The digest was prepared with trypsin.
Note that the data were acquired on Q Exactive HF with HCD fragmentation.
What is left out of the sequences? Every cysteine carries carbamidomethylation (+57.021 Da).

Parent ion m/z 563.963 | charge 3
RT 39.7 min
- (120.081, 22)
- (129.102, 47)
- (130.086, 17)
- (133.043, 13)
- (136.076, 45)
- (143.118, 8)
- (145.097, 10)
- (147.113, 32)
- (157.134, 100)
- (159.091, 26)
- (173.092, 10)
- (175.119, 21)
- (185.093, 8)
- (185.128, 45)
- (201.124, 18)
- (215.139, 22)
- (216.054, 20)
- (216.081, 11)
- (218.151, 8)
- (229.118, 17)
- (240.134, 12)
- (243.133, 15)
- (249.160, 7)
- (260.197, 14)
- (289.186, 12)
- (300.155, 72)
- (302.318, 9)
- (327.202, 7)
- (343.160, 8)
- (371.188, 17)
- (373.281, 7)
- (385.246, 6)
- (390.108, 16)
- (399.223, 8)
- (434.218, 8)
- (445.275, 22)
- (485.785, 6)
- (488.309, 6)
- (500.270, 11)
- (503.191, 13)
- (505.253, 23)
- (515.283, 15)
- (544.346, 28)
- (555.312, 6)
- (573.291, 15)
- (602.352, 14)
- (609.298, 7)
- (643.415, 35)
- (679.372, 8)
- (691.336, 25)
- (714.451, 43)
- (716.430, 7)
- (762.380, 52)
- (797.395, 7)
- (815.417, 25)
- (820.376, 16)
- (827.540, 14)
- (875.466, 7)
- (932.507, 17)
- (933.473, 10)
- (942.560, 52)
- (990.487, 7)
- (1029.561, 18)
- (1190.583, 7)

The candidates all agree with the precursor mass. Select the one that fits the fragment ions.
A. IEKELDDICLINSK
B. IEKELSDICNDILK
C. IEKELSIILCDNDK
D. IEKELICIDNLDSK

B, IEKELSDICNDILK. The b and y ions that match come to 3 for A, 11 for B, 4 for C and 4 for D.

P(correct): 0.99
Assigned peaks: 147.113 y1, 260.197 y2, 373.281 y3, 488.309 y4, 602.352 y5, 762.380 y6, 875.466 y7, 990.487 y8, 243.133 b2, 500.270 b4, 815.417 b7, 129.102 y1-H2O, 130.086 y1-NH3, 797.395 b7-H2O, 215.139 a2, 133.043 imm(C(cam))
Another precursor seems to contribute: AIDLAVVGVAAK [z=2] - 185.128 b2, 218.151 y2, 289.186 y3, 300.155 b3, 445.275 y5, 544.346 y6, 643.415 y7, 714.451 y8, 827.540 y9, 942.560 y10